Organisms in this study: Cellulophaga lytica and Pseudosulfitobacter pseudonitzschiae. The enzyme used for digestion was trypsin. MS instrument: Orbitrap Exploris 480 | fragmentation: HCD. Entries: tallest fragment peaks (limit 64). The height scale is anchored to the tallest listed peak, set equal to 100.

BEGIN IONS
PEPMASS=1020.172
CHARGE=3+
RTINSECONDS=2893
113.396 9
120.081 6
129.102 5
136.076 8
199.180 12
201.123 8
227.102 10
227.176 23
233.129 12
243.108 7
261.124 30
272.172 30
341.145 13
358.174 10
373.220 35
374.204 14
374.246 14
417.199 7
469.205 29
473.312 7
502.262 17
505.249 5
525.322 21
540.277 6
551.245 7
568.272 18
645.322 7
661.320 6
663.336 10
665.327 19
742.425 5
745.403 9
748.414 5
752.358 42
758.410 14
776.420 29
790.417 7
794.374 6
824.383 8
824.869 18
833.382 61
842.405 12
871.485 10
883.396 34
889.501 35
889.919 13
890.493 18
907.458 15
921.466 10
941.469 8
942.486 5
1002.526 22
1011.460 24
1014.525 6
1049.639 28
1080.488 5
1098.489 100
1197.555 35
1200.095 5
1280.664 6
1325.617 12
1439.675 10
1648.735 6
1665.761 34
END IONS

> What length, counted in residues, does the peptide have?
It contains 26 residues.

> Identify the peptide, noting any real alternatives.
  ILFVSSELMPYLPENQVSQMSYETPR: very high

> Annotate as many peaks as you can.
272.17 y2
373.22 y3
502.26 y4
665.33 y5
752.36 y6
883.40 y7
1011.46 y8
1098.49 y9
1197.56 y10
1325.62 y11
1665.76 y14
833.38 y14++
889.92 y15++
227.18 b2
374.25 b3
473.31 b4
776.42 b7
889.50 b8
1280.66 b11
1080.49 y9-H2O
1648.74 y14-NH3
824.38 y14-H2O++
824.87 y14-NH3++
758.41 b7-H2O
1002.53 b9-H2O
199.18 a2
227.10 internal PE
233.13 internal PY-CO
243.11 internal NQ
261.12 internal PY
341.15 internal PEN
417.20 internal SSEL
469.21 internal PENQ
505.25 internal LMPY
568.27 internal PENQV
120.08 immonium F
136.08 immonium Y

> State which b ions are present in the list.
b2, b3, b4, b7, b8 and b11.

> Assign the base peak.
mz=1098.489; ion=y9; description=the last 9 residues (SQMSYETPR), charge 1+